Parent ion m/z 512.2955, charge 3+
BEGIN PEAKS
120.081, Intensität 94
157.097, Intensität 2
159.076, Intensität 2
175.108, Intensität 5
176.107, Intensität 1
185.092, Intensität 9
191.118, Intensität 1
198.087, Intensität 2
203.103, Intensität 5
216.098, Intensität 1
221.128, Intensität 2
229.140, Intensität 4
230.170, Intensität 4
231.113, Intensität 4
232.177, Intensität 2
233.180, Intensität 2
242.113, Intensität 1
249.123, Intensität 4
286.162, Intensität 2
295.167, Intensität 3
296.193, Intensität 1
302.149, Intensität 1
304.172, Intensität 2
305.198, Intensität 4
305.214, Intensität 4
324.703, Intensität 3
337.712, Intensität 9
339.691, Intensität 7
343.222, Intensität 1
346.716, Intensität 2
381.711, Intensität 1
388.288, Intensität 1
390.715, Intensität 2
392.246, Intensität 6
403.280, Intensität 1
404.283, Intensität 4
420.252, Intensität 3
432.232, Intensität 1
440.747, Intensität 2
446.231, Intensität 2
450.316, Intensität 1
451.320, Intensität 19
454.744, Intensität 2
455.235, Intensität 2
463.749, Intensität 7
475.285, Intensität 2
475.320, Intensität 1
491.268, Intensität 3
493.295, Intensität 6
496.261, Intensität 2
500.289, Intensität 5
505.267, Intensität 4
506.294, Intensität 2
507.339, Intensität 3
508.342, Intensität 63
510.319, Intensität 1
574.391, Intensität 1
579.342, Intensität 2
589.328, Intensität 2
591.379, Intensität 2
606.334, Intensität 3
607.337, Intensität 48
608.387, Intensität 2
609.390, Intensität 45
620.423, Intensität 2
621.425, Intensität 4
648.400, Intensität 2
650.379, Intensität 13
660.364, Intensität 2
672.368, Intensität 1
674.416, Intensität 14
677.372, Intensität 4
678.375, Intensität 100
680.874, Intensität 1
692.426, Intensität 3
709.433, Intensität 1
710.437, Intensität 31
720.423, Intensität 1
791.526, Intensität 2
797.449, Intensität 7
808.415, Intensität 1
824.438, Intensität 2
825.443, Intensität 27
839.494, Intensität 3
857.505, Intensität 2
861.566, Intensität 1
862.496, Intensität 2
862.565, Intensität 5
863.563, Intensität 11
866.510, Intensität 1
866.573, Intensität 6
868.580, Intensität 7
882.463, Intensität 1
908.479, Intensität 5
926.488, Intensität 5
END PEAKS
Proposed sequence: (+304.21)-STNAFTTGK(+304.21) (confident, 99%)
Chemical formula: C55[13C]14H113N13[15N]4O21 | Calculated mass: 1533.8648 Da | Source protein: Gamma-aminobutyric acid receptor subunit alpha-5 (Gabra5, Q8BHJ7) | Measured neutral mass: 1533.865 Da
Ions assigned: {"b4": 678.375, "imm. F": 120.081, "y2": 508.342, "b3": 607.337, "y3": 609.390, "y4": 710.437, "b5": 825.443, "y1": 451.320, "a4": 650.379, "int(TT-H2O)": 185.092, "a5": 797.449, "b2": 493.295, "b1": 392.246, "int(TT-CO)": 175.108, "int(TT)": 203.103, "b6-H2O": 908.479, "b6": 926.488, "int(FT)": 249.123, "y3(2+)": 305.198, "intact tag": 305.214, "int(FT-H2O)": 231.113, "y5-H2O(2+)": 420.252, "y5-H2O": 839.494, "y4-H2O": 692.426, "int(TG)": 159.076, "b2-H2O": 475.285, "y4-H2O(2+)": 346.716, "y5": 857.505, "a3": 579.342, "y3-H2O": 591.379, "b3-H2O": 589.328, "int(FT-CO)": 221.128, "b4-H2O": 660.364, "int(TN-H2O)": 198.087, "prec-H2O(3+)": 506.294, "b5-NH3": 808.415, "y3-H2O(2+)": 296.193, "int(TN)": 216.098}

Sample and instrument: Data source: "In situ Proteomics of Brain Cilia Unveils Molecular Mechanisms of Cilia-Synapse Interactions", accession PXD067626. The specimen is from Mus musculus. Experimental condition: extract: streptavidin-enriched biotinylated proteins; fraction: fraction 9. Cleaved with trypsin. Fragmentation = HCD.